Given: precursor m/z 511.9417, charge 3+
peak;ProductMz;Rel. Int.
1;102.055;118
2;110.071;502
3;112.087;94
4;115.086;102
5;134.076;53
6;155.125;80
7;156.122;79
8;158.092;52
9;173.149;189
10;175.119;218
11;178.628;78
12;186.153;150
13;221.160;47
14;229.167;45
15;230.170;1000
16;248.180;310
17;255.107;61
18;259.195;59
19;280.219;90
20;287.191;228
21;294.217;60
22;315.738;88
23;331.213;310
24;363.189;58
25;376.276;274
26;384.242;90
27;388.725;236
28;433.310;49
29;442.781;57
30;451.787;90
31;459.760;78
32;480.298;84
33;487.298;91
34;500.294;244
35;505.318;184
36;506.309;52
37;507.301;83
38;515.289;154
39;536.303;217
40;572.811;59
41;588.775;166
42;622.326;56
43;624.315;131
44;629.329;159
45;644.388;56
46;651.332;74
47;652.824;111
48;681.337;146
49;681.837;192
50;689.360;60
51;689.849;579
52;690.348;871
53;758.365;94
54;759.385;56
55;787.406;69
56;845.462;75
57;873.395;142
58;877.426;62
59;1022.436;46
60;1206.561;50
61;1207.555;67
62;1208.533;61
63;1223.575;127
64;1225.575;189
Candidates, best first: {"(+229.16)-GPMNEDREK(+229.16)": "almost certain"}
Elemental formula: C58[13C]8H110N16[15N]2O21S
Mass error: +0.7 ppm
Share of listed intensity explained: 34%
Bonds covered: 8 of 8
Measured neutral mass: 1532.803 Da
Order taken from the database: none
Fragment ions: [(102.055, "imm(E)"), (112.087, "imm(R-NH3)"), (230.170, "intact tag"), (259.195, "a1"), (287.191, "b1"), (331.213, "y3(2+)"), (376.276, "y1"), (384.242, "b2"), (388.725, "y4(2+)"), (505.318, "y2"), (515.289, "b3"), (624.315, "y8(2+)"), (629.329, "b4"), (644.388, "y3-NH3"), (758.365, "b5"), (873.395, "b6")]

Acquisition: Sample organism: Bos taurus. Sample details: strain: Holstein; material: blood plasma. The proteins underwent trypsin digestion. Instrument | Q Exactive Plus.